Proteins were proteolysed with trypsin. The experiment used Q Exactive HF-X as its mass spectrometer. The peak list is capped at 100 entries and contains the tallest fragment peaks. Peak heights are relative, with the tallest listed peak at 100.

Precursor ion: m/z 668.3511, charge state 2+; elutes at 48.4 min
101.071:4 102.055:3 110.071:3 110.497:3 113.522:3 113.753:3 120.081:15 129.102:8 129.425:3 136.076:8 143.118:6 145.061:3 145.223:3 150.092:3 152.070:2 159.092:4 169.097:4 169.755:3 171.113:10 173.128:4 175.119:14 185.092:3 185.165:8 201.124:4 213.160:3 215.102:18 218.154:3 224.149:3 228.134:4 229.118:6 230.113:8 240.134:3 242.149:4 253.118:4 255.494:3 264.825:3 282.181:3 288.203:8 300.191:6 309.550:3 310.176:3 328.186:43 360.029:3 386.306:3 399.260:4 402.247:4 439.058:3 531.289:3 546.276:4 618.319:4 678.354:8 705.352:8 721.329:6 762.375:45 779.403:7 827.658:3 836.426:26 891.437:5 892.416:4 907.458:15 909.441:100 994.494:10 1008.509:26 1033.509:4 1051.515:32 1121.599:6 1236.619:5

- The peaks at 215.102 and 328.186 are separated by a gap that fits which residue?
  A gap of 113.084 fits leucine or isoleucine (L/I), residue mass 113.084.

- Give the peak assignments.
  175.12 [y1 +R], 288.20 [y2 +L], 618.32 [y5 +NSE], 705.35 [y6 +S], 762.38 [y7 +G], 909.44 [y8 +F], 1008.51 [y9 +V], 1121.60 [y10 +L], 1236.62 [y11 +D], 215.10 [b2 +VD], 328.19 [b3 +L], 891.44 [y8-H2O], 892.42 [y8-NH3], 310.18 [b3-H2O], 300.19 [a3], 145.06 [internal GS], 185.17 [internal LV-CO], 201.12 [internal DL-CO], 213.16 [internal LV], 229.12 [internal DL], 102.06 [immonium E], 120.08 [immonium F]

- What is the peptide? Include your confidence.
  VDLVFGSNSELR, probability 99%